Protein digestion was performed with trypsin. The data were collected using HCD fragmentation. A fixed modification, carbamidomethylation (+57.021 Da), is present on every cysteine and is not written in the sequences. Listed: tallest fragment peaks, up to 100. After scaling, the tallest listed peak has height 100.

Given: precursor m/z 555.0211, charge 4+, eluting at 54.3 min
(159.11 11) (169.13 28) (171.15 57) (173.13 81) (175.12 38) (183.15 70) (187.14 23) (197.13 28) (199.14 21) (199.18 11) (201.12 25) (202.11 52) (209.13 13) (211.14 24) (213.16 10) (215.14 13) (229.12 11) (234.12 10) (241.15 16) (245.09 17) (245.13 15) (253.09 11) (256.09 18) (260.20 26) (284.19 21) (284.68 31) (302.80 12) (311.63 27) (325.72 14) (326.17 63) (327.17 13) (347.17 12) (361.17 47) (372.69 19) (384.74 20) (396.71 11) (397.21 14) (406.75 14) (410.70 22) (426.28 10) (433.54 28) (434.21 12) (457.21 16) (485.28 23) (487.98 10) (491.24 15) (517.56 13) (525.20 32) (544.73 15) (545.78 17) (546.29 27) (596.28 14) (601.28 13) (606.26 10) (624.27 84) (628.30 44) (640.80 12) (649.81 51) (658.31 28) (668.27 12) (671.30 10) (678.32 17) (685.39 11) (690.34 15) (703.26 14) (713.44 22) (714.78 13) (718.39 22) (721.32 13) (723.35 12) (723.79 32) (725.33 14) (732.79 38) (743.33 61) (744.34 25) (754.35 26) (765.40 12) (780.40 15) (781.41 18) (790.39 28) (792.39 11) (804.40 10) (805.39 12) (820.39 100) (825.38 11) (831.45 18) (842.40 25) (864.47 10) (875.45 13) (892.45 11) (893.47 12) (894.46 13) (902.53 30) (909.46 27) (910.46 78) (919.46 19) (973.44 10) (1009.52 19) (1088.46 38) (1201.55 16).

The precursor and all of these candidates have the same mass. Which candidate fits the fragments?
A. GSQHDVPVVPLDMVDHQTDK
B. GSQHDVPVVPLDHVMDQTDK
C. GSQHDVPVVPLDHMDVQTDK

Candidate A. In terms of matched b and y ions, the counts are 18 for A, 16 for B and 15 for C.

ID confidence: 99%
Fragment ions: b8 (820.39), b6 (624.27), int PLD (326.17), y6 (743.33), y11 2+ (649.81), b7 2+ (361.17), y5 (628.30), y9 (1088.46), b5 (525.20), y11 3+ (433.54), y7 (842.40), b8 2+ (410.70), b9 (919.46), b3-NH3 (256.09), y10 (1201.55), int PLDM (457.21), y9 2+ (544.73), y4 (491.24), a3 (245.13), a6 (596.28), b7 (721.32), y10 2+ (601.28), y11-H2O 2+ (640.80), b6-H2O (606.26), y8 (973.44), int PLDMVD (671.30)